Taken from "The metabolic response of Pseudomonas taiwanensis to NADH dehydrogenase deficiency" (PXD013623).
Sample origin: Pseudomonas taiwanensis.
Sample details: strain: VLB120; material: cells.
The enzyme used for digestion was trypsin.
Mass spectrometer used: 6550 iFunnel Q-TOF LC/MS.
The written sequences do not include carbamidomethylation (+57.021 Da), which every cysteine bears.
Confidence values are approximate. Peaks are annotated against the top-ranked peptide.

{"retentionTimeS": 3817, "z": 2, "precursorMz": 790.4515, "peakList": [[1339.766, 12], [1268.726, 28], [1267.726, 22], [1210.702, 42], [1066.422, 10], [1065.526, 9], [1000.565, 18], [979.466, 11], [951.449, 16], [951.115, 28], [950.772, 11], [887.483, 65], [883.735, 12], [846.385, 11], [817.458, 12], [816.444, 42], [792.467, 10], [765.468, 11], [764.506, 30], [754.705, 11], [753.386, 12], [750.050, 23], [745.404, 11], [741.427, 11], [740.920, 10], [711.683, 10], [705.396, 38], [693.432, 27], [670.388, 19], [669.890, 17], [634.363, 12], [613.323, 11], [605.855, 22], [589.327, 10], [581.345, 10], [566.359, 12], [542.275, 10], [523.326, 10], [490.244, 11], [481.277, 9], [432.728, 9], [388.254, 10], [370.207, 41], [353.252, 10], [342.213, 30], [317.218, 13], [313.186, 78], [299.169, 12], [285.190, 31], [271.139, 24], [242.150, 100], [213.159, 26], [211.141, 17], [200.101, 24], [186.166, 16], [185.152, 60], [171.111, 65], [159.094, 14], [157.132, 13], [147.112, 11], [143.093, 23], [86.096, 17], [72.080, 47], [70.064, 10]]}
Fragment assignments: 147.112 is y1 +K | 317.218 is y3 +LG | 388.254 is y4 +A | 745.404 is y7 +ELD | 816.444 is y8 +A | 887.483 is y9 +A | 1000.565 is y10 +L | 1210.702 is y12 +PL | 605.855 is y12++ | 1267.726 is y13 +G | 634.363 is y13++ | 669.890 is y14++ +A | 705.396 is y15++ +A | 740.920 is y16++ +A | 171.111 is b2 +VA | 242.150 is b3 +A | 313.186 is b4 +A | 370.207 is b5 +G | 693.432 is b8 +PLL | 285.190 is a4 | 342.213 is a5 | 200.101 is internal-AAG | 271.139 is internal-AAAG | 70.064 is Imm-P | 72.080 is Imm-V | 86.096 is Imm-L/I | 670.388 is y14++ isotope | 741.427 is y16++ isotope | 1268.726 is y13 isotope
Best match: VAAAGPLLAAELDALGK
Certainty: 99%
Elemental formula: C71H122N18O22
Precursor error: -6.1 ppm
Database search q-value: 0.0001
Protein: Phosphoglycerate kinase (pgk, A0A7L9GKG1)
Location: 160-176
Observed mass: 1578.888 Da
Residues the ladder does not order: P6-L7, E11-D13, L15-G16